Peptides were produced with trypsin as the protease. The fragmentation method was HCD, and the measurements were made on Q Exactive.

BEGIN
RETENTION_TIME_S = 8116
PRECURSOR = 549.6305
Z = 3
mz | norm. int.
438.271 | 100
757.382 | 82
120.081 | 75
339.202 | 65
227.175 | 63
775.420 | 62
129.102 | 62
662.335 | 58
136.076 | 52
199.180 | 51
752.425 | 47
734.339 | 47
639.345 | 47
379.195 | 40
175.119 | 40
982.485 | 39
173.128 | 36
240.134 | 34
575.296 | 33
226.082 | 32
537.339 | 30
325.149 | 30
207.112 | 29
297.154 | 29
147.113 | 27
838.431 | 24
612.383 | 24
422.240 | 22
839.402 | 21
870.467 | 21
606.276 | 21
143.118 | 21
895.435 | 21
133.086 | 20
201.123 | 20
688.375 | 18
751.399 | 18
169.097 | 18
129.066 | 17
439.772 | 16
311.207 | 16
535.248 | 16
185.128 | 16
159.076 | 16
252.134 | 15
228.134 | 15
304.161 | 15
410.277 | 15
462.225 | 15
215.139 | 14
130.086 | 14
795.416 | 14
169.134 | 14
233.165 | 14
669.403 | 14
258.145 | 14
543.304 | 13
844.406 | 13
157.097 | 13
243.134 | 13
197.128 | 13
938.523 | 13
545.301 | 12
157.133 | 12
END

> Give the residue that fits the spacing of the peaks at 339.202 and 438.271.
The residue mass of valine (V) is 99.068, which matches the gap of 99.069.

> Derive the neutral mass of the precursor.
That works out to 1645.870 Da: (m/z − 1.00728) × 3.

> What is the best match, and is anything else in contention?
PAAVVVQSGSSELFQK
Match confidence: almost certain, 99%

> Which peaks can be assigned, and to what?
120.081: Imm-F
129.102: y1-H2O
130.086: y1-NH3
147.113: y1
169.097: b2
240.134: b3
258.145: y2-NH3
311.207: a4
339.202: b4
410.277: a5
422.240: y3
438.271: b5
537.339: b6
751.399: y6
752.425: b8
775.420: y15++
838.431: y7
982.485: y9